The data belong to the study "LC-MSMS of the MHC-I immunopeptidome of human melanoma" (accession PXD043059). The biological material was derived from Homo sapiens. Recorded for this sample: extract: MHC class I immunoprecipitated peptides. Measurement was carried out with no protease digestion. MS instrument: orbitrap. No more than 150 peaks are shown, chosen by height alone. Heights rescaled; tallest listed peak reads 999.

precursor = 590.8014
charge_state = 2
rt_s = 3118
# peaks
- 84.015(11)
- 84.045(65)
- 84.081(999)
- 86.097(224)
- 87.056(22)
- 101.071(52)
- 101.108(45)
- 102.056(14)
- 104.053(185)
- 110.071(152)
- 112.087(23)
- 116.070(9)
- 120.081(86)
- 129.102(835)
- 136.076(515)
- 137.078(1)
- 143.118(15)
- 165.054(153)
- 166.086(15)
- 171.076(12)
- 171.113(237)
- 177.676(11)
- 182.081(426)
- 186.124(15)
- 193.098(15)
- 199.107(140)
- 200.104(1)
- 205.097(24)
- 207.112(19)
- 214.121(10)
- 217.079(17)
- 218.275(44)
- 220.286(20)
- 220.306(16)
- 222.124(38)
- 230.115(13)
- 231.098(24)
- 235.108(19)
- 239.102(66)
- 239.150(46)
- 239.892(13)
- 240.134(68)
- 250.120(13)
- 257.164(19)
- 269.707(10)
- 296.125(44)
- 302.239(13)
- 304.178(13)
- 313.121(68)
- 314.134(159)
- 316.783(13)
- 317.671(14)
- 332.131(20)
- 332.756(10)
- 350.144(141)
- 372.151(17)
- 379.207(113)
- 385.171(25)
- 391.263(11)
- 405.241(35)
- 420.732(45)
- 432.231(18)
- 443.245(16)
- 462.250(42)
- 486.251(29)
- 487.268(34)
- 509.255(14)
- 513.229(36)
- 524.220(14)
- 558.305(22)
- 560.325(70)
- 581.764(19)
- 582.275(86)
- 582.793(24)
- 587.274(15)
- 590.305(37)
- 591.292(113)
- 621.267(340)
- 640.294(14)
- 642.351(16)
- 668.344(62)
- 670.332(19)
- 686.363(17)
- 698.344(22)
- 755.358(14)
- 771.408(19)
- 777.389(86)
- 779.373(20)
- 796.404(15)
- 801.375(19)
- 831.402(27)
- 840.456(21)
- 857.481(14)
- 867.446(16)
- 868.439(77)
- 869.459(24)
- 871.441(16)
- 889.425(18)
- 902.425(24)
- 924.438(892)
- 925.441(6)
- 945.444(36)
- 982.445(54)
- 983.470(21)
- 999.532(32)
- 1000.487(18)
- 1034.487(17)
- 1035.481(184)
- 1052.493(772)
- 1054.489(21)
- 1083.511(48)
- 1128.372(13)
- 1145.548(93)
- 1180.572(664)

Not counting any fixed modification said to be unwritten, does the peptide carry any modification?
The answer is no.

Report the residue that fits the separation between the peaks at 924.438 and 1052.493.
The observed gap, 128.055, agrees with the residue mass of glutamine (Q), 128.059.

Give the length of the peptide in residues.
Residues: 10.

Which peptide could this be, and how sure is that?
KQFRPPMGGY
Estimated confidence: 0.99

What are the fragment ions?
182.081 y_1 +Y; 239.102 y_2 +G; 296.125 y_3 +G; 524.220 y_5 +PM; 621.267 y_6 +P; 924.438 y_8 +FR; 1052.493 y_9 +Q; 257.164 b_2 +KQ; 560.325 b_4 +FR; 443.245 b_7^2 +PPM; 999.532 b_9 +GG; 1035.481 y_9-NH3; 239.150 b_2-H2O; 240.134 b_2-NH3; 868.439 b_7-NH3; 101.108 a_1; 582.275 prec-NH3^2; 304.178 int(FR); 432.231 int(QFR); 84.045 imm(Q-NH3); 84.081 imm(K-NH3); 101.071 imm(Q); 104.053 imm(M); 112.087 imm(R-NH3); 120.081 imm(F); 136.076 imm(Y); 137.078 imm(Y) M+1; 925.441 y_8 M+1